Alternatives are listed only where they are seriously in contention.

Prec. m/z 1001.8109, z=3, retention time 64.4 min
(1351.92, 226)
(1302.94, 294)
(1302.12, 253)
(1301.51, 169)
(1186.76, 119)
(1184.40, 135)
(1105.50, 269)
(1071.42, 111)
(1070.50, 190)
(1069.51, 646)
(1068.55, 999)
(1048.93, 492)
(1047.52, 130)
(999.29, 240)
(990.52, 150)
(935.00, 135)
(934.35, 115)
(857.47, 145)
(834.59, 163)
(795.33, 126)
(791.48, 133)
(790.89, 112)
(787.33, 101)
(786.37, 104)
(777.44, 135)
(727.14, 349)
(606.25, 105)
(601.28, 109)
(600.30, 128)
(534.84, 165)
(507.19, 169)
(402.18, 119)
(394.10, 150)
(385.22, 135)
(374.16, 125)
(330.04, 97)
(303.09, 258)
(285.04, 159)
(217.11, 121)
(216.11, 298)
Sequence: STNVDDYLVESISKPATDPNAGEVYYR (confidence 0.99)
Matched intensity: 63%; Observed mass: 3002.411 Da; Termini: one end was not made by the enzyme; Stretches of unproven order: S1-N3, S11-I12, P15-D18, P19-N20, G22-E23, V24-R27
Peak labels: b3-H2O (285.04) | b3 (303.09) | b4-NH3 (385.22) | b4 (402.18) | y9²⁺ (534.84) | y4 (600.30) | y13²⁺ (727.14) | b7-H2O (777.44) | y6 (786.37) | y14²⁺ (790.89) | b7 (795.33) | y15²⁺ (834.59) | y7 (857.47) | y17²⁺ (934.35) | y18²⁺ (999.29) | y19²⁺ (1048.93) | y9 (1068.55) | y9 iso1 (1069.51) | y20²⁺ (1105.50) | y21²⁺ (1186.76) | y23²⁺ (1301.51)

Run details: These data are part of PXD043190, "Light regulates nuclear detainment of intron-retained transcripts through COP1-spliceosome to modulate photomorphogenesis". Sample from Arabidopsis thaliana. The proteins had been digested by trypsin. Acquired on Orbitrap Fusion with HCD. Fragment tolerance: 0.5 m/z.